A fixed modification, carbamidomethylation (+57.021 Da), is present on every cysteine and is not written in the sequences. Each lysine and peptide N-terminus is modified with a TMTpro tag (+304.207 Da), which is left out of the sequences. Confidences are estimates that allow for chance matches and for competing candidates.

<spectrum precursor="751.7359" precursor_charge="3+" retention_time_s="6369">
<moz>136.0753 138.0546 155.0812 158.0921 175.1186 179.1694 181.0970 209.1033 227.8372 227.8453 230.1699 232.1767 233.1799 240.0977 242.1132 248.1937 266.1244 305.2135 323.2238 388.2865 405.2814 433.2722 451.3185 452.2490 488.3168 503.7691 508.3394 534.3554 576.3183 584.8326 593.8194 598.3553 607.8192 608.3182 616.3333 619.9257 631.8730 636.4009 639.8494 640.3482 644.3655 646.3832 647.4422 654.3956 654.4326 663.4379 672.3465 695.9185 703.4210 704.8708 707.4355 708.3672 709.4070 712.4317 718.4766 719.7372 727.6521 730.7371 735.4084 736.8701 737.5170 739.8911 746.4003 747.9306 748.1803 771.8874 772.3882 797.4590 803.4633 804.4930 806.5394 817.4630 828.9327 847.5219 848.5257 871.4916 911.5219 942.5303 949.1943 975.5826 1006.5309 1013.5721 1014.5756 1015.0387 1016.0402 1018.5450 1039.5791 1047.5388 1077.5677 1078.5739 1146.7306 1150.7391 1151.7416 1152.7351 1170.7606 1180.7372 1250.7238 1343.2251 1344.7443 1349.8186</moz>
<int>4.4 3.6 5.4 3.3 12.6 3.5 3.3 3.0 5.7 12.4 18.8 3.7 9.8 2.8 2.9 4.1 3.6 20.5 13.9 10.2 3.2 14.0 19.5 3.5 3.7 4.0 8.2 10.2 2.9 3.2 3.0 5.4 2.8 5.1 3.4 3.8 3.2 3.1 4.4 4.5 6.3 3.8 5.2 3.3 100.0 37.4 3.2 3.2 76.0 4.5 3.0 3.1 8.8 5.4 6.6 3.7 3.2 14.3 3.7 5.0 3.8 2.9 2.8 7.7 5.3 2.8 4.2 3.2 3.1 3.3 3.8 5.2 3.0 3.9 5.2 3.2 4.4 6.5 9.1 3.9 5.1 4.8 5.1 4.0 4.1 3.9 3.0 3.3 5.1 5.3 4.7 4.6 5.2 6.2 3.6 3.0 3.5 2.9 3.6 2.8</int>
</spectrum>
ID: M[Oxidation]QQLNAAHQEALM[Oxidation]K
Probability correct: 0.90
Formula: C83[13C]14H163N23[15N]4O29S2 | Monoisotopic mass: 2252.1903 Da | Precursor mass error: -1.9 ppm | Matched intensity: 20% | Cleavages seen: 9 of 13 | From protein: Kinetochore protein Nuf2 (NUF2, Q9BZD4) | Taxon: Homo sapiens | Stretches of unproven order: L4-A6, E10-A11
Peak annotations:
305.21	whole tag
451.32	y1
534.36	y2-CH4SO
718.48	y4-CH4SO
942.53	b6-CH4SO
644.37	b3-CH4SO
598.36	y2
1078.57	b7 isotope
647.44	y3-CH4SO
1077.57	b7
1014.58	b7-CH4SO isotope
1006.53	b6
1013.57	b7-CH4SO
911.52	y5
772.39	b11++ isotope
847.52	y5-CH4SO
975.58	y6-CH4SO
452.25	b1
871.49	b5-CH4SO
708.37	b3
828.93	y12-NH3++
1039.58	y6
607.82	b8++
771.89	b11++

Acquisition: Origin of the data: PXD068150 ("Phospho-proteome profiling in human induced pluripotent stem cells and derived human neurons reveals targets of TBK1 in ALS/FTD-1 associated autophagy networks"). In terms of species, the sample is from Homo sapiens. Recorded for this sample: method: TMTpro 18-plex, Orbitrap HCD MS2. Digestion was done with trypsin. Fragmentation was carried out by HCD.